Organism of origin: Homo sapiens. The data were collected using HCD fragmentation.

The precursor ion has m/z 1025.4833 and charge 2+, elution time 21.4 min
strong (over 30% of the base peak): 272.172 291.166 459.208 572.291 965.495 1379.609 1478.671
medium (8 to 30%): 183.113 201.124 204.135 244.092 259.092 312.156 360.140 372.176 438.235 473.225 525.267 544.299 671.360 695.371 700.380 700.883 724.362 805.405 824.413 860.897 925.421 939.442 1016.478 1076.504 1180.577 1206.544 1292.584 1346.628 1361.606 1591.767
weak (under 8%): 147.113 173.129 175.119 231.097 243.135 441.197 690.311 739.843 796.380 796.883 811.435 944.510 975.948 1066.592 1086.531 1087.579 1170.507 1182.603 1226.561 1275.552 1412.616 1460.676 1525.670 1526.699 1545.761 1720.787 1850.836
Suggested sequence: VTEEIVSSEHDEGLSFSGK (firm)
Formula: C87H136N22O35
Monoisotopic mass: 2048.9538 Da
Share of listed intensity explained: 70%
Bond coverage: 17 of 18
Observed mass: 2048.952 Da
Order not shown by the fragments: S8-E9
Explained peaks:
- y1, 147.113
- y2, 204.135
- y3, 291.166
- y4, 438.235
- y5, 525.267
- y7, 695.371
- y8, 824.413
- y9, 939.442
- y10, 1076.504
- y12, 1292.584
- y13, 1379.609
- y13^2+, 690.311
- y14, 1478.671
- y14^2+, 739.843
- y15, 1591.767
- y15^2+, 796.380
- y16, 1720.787
- y16^2+, 860.897
- y17^2+, 925.421
- y18^2+, 975.948
- b2, 201.124
- b4, 459.208
- b5, 572.291
- b6, 671.360
- b11, 1226.561
- b13, 1412.616
- y12-NH3, 1275.552
- y13-H2O, 1361.606
- y14-H2O, 1460.676
- b2-H2O, 183.113
- b3-H2O, 312.156
- b4-H2O, 441.197
- a2, 173.129
- a5, 544.299
- precursor-H2O^2+, 1016.478
- TE internal, 231.097
- EI internal, 243.135
- EE internal, 259.092
- TEE internal, 360.140
- EEI internal, 372.176
- TEEI internal, 473.225
- y15^2+ M+1, 796.883